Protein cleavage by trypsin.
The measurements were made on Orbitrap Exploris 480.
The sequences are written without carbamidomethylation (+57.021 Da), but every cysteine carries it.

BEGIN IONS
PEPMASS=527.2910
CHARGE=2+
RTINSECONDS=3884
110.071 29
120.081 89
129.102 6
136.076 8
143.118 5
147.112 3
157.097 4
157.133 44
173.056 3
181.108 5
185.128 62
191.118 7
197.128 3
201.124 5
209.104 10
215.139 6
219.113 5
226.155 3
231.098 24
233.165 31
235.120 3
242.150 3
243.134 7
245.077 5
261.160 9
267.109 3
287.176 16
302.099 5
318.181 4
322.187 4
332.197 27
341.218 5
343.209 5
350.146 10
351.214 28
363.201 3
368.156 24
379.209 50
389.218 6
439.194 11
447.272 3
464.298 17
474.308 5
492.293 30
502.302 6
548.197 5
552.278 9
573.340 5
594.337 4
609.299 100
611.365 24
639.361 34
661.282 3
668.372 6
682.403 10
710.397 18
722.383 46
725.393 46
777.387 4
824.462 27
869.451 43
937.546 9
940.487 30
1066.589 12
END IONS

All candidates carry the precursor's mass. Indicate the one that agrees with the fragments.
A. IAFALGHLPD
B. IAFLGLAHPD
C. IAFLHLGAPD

Best fit: B

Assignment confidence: 0.99
What each peak is: 110.071 = immonium H, 120.081 = immonium F, 157.133 = a2, 181.108 = internal AH-CO, 185.128 = b2, 191.118 = internal AF-CO, 209.104 = internal AH, 219.113 = internal AF, 231.098 = y2, 233.165 = internal FL-CO, 235.120 = internal HP, 242.150 = internal GLA, 261.160 = internal FL, 318.181 = internal FLG, 322.187 = internal LAH, 332.197 = b3, 350.146 = y3-H2O, 368.156 = y3, 379.209 = internal GLAH, 389.218 = internal AFLG, 439.194 = y4, 474.308 = a5, 502.302 = b5, 552.278 = y5, 609.299 = y6, 722.383 = y7, 869.451 = y8, 940.487 = y9